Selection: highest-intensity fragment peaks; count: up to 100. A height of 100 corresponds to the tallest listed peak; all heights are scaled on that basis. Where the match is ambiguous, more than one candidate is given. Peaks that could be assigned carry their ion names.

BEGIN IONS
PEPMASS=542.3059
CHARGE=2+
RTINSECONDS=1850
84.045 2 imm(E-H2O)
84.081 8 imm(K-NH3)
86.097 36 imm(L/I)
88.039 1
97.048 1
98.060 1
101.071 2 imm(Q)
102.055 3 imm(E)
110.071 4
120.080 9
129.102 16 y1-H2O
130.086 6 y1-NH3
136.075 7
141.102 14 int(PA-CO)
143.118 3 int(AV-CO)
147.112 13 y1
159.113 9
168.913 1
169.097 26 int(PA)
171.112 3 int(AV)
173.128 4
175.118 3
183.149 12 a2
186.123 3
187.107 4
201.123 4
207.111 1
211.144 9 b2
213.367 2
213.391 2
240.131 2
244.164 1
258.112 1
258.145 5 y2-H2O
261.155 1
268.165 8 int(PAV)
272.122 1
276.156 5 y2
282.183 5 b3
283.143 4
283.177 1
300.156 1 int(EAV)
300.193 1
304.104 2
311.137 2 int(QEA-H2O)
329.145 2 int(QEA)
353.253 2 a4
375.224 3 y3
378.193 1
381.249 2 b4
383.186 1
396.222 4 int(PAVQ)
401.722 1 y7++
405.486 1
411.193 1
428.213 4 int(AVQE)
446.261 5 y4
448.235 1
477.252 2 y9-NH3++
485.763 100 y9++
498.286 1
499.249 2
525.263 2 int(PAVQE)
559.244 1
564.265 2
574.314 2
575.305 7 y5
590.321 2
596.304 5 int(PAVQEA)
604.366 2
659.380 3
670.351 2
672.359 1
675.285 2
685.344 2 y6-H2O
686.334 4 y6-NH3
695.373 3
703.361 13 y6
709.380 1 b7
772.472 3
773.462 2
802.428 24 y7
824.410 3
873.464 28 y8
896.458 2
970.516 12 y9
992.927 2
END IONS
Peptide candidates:
- IPAVQEAVEK | 99%
Mods: none | Formula: C48H82N12O16 | Bond coverage: 9 of 9 | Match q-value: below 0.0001 | Neutral mass: 1082.597 Da | Order not shown by the fragments: none

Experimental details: Organism: Maribacter sp. MAR_2009_72. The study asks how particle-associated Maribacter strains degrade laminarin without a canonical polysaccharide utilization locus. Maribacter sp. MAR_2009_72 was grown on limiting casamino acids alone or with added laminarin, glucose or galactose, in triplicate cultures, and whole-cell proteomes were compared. The sample: strain: MAR_2009_72 (DSM 29384); material: cells; medium: HaHa_100V with 0.3 g/L casamino acids; treatment: galactose; dose: 2 g/L; time: harvest at OD600 0.25. The protease here was trypsin. Tandem mass spectra were obtained on Q Exactive HF by means of HCD fragmentation.